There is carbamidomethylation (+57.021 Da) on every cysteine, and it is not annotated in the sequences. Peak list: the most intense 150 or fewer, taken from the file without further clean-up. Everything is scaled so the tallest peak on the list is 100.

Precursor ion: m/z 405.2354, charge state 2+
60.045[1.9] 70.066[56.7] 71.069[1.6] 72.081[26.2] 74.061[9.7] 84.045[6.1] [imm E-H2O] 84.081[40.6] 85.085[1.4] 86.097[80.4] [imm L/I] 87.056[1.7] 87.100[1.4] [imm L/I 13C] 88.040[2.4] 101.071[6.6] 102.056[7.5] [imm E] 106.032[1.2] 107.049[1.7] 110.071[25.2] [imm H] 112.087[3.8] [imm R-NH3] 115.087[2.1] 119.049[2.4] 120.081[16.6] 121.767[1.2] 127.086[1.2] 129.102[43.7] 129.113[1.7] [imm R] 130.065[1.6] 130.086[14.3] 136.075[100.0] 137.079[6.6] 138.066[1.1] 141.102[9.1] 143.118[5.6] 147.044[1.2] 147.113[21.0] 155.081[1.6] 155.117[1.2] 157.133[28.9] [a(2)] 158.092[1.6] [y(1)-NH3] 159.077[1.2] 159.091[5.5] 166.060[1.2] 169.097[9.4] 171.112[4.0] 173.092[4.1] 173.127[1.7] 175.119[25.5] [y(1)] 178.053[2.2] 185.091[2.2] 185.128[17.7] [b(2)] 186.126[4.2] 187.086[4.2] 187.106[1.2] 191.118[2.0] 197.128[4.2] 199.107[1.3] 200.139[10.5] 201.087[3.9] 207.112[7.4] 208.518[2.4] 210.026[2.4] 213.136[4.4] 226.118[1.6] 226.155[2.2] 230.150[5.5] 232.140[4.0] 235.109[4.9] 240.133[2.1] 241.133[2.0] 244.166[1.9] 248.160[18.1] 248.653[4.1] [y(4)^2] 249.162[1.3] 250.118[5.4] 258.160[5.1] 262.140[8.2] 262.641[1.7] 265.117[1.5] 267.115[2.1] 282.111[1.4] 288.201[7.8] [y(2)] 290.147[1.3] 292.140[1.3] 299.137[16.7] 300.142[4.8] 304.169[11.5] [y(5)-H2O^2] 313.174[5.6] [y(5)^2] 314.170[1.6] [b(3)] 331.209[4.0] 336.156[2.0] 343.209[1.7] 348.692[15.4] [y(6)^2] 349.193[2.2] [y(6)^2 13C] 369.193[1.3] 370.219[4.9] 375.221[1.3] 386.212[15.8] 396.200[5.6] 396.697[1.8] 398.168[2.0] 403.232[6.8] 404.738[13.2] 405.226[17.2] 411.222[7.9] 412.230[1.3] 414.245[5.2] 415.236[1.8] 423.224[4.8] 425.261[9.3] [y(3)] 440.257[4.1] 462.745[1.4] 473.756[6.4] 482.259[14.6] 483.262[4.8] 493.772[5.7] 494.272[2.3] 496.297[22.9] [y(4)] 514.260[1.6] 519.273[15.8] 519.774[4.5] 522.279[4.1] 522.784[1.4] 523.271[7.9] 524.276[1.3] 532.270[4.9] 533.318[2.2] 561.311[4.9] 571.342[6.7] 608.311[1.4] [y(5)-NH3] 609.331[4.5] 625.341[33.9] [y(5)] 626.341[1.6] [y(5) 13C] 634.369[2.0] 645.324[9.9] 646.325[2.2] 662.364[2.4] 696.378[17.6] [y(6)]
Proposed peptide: LAEAHIR
Conf.: secure, 98%
Formula: C35H60N12O10; Precursor mass error: +0.9 ppm; Bond coverage: 6 of 6; Source protein: Riboflavin synthase (RAM_14090, A0A9R0U854); Precursor neutral mass: 808.456 Da; Residues whose order the peaks leave open: none

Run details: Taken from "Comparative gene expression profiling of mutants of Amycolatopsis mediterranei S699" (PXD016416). Organism(s): Amycolatopsis mediterranei S699. Proteome profiling compares wild type Amycolatopsis mediterranei S699 with the mutant DCO#34, which produces 24-desmethylrifamycin B, at 42 h and 96 h of growth to study how rifamycin and its analog are made. A strain that does not produce the analog serves as negative control. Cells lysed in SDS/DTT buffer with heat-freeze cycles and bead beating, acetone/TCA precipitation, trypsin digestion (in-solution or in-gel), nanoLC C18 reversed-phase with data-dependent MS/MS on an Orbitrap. Experimental condition: material: cells. The proteins were cleaved with trypsin. Data were collected on Q Exactive.